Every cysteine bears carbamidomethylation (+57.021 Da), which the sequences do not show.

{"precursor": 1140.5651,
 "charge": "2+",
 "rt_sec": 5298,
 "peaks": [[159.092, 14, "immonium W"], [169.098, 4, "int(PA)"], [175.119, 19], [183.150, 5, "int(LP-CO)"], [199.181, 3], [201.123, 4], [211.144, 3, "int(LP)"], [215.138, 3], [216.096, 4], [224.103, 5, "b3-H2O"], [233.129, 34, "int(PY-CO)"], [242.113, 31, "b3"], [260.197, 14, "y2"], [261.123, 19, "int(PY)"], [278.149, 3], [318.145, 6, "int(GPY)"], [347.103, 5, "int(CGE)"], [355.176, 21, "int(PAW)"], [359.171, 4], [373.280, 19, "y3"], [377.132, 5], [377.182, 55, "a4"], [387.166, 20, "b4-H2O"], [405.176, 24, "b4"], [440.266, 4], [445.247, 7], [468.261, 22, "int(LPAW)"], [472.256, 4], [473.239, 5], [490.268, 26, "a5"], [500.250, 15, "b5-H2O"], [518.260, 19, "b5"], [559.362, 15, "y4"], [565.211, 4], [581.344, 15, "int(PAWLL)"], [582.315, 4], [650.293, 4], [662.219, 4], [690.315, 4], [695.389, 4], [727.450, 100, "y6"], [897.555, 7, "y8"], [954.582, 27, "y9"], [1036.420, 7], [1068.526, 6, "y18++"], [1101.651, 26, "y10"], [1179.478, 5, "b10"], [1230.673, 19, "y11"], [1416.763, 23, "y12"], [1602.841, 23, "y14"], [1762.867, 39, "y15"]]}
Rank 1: SGPYICGEWEFGGLPAWLLK
Confidence: firm, 99%
Chemical formula: C109H154N24O28S
Bond coverage: 14 of 19
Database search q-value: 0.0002
Taxon: Dreissena polymorpha
Residues whose order the peaks leave open: S1-G2, G7-E8, G13-L14, P15-A16, L19-K20

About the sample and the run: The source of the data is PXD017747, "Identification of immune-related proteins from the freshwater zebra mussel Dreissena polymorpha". The biological source of the sample is Dreissena polymorpha. The protein sample was treated with trypsin for digestion. Recorded on Q Exactive HF.